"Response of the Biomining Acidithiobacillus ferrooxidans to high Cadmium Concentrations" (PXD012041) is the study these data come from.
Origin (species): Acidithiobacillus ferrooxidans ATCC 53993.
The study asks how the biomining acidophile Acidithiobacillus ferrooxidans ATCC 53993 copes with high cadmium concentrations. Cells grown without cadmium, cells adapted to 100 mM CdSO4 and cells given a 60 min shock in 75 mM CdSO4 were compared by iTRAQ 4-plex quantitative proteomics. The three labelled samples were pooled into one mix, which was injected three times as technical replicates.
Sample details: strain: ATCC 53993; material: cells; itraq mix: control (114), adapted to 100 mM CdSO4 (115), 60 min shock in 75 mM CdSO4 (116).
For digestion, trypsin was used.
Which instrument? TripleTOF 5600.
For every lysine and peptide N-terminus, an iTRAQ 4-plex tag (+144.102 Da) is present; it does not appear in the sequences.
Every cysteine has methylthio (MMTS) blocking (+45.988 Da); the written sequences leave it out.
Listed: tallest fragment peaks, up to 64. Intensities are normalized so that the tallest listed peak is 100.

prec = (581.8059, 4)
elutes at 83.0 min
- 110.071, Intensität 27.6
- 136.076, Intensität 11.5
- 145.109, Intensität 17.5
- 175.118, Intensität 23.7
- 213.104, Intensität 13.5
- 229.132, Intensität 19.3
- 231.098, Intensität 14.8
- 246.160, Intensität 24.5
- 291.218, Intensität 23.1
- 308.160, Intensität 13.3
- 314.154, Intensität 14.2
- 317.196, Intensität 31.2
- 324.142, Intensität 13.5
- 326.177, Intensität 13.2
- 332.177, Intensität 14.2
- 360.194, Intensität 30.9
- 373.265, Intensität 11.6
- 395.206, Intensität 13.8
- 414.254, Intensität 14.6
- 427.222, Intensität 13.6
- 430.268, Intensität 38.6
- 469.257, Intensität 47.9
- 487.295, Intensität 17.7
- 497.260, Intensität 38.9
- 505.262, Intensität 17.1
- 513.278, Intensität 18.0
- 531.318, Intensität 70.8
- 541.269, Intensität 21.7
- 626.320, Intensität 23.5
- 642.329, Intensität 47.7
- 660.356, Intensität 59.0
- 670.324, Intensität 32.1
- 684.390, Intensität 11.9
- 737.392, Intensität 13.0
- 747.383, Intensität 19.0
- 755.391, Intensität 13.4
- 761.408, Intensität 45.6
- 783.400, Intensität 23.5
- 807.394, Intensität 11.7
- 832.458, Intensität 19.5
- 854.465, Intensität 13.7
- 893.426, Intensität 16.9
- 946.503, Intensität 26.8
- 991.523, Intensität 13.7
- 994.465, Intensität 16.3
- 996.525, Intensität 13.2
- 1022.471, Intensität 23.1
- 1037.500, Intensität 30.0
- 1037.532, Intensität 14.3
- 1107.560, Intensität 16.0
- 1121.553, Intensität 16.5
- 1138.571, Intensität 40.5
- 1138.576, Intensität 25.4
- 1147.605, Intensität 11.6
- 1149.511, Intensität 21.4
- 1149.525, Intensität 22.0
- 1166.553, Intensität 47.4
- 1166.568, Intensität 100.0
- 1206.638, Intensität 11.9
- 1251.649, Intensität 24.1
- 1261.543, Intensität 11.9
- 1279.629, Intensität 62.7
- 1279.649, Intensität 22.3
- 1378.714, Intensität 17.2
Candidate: TNHPSRAEELVNATETLAAR, almost certain, 99%
PTMs: only the fixed ones
Chemical formula: C94[13C]3H162N31[15N]O34
Calculated mass: 2323.2002 Da
Precursor error: -2.5 ppm
Cleavages seen: 13 of 19
Protein: Dihydrolipoyl dehydrogenase (DN052_02205, A0A2W1KHK0)
Protein positions: 441-460
Protein's organism: Acidithiobacillus ferrooxidans
Observed mass: 2323.194 Da
Residues the ladder does not order: P4-E8, T16-L17
Matched peaks: 1166.568 [b9]; 531.318 [y5]; 660.356 [y6]; 469.257 [a3]; 761.408 [y7]; 1138.571 [a9]; 497.260 [b3]; 317.196 [y3]; 360.194 [b2]; 110.071 [immonium H]; 946.503 [y9]; 246.160 [b1]; 1251.649 [a10]; 175.118 [y1]; 1279.649 [b10]; 1149.525 [b9-NH3]; 541.269 [PSRAE internal]; 832.458 [y8]; 229.132 [y2-NH3]; 145.109 [whole tag]; 1378.714 [b11]; 231.098 [TE internal]; 1037.532 [b8]; 427.222 [b10+++]